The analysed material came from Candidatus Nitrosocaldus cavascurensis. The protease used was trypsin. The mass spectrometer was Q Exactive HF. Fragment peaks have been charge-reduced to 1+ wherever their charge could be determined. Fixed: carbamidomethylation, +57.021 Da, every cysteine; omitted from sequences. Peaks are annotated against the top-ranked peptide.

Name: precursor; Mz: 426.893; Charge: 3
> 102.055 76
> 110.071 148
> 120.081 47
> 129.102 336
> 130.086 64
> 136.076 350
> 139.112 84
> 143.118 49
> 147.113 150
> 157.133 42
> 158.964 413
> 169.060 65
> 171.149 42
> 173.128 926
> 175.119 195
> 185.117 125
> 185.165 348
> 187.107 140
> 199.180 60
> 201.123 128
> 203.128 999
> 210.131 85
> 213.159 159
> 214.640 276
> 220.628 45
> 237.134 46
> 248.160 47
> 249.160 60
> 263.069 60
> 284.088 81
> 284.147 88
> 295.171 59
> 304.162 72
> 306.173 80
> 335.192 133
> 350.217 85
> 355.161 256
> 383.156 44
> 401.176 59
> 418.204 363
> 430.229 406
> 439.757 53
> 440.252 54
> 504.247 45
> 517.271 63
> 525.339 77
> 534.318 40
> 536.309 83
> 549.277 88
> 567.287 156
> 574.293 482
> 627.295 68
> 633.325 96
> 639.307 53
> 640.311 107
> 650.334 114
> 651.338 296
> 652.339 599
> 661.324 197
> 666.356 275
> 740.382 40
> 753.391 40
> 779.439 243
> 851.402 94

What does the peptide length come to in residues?
12 residues in total.

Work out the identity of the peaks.
y1 147.11
y4 430.23
y5 567.29
y5^2 284.15
y6 666.36
y7 779.44
y8^2 439.76
y1-H2O 129.10
y1-NH3 130.09
y5-H2O 549.28
b2-H2O 169.06
b3-H2O 284.09
b4-H2O 383.16
a1 102.06
Imm-H 110.07

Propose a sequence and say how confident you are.
* EGDVVLVHPGEK - 0.99

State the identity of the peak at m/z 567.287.
The identity of the m/z 567.287 peak is y5: the last 5 residues (HPGEK), charge 1+.

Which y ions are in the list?
y1, y4, y5, y6, y7 and y8.

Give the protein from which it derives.
Copper-exporting P-type ATPase (copA, A0A2K5ANR8), residues 323 to 334.

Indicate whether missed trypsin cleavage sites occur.
No, none.